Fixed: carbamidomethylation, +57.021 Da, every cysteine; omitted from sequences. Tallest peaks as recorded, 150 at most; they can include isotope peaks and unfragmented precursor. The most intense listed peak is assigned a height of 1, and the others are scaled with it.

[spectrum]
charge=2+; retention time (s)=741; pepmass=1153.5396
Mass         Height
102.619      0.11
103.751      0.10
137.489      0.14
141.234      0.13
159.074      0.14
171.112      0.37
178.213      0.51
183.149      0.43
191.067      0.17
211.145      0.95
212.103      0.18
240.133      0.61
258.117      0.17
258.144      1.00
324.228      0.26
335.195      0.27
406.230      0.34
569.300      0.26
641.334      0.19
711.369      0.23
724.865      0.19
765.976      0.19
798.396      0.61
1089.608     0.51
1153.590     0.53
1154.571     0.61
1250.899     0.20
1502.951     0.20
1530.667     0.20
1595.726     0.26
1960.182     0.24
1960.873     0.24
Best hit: VASMPLISSTCDM(ox)VSAAYASTK, 0.85
Modified residues: oxidation on M13
Chemical formula: C96H160N24O35S3
Monoisotopic mass: 2305.0640 Da
Error: +0.3 ppm
Explained intensity: 55%
Backbone bonds with an ion: 7 of 21
Order not shown by the fragments: V1-A2, M4-V14, S20-K22
Assignments: 171.112 b2, 183.149 PL-CO internal, 211.145 PL internal, 240.133 b3-H2O, 258.144 b3, 324.228 PLI internal, 335.195 y3, 406.230 y4, 569.300 y5, 711.369 y7, 798.396 y8, 1530.667 y15-CH4SO, 1595.726 b15

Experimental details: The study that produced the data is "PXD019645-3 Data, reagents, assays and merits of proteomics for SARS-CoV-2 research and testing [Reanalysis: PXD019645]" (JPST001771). Sample conditions: material: cells. Cleaved with trypsin. Spectrometer: Orbitrap Fusion Lumos.